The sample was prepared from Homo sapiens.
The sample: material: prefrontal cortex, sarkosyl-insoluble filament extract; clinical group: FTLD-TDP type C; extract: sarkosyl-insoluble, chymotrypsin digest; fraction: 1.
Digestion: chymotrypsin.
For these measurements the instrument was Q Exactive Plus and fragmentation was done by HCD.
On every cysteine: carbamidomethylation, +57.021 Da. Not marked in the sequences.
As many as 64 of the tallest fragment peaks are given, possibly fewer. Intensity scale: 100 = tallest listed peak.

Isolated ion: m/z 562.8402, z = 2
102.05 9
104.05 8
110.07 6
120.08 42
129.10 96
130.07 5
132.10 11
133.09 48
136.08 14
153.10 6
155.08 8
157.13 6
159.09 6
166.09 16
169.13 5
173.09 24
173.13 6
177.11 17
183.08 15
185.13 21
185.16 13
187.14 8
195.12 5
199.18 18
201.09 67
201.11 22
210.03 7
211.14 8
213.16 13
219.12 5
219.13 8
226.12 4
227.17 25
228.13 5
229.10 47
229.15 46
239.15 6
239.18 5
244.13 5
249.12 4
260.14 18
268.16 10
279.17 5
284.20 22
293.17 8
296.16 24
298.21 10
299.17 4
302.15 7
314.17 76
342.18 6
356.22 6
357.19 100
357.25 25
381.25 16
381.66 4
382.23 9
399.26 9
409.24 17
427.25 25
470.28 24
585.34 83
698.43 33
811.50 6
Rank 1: EALLLPMKPL - firm, 99%
Elemental formula: C53H93N11O13S
Calculated monoisotopic mass: 1123.6675 Da
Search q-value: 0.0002
Observed mass: 1123.666 Da
Ion assignments:
132.10,y1
229.15,y2
357.25,y3
585.34,y5
293.17,y5 2+
698.43,y6
201.09,b2
314.17,b3
427.25,b4
211.14,y2-H2O
470.28,y4-H2O
183.08,b2-H2O
296.16,b3-H2O
409.24,b4-H2O
102.05,a1
173.09,a2
399.26,a4
298.21,int ALL
342.18,int LPM
357.19,int PMK
104.05,Imm-M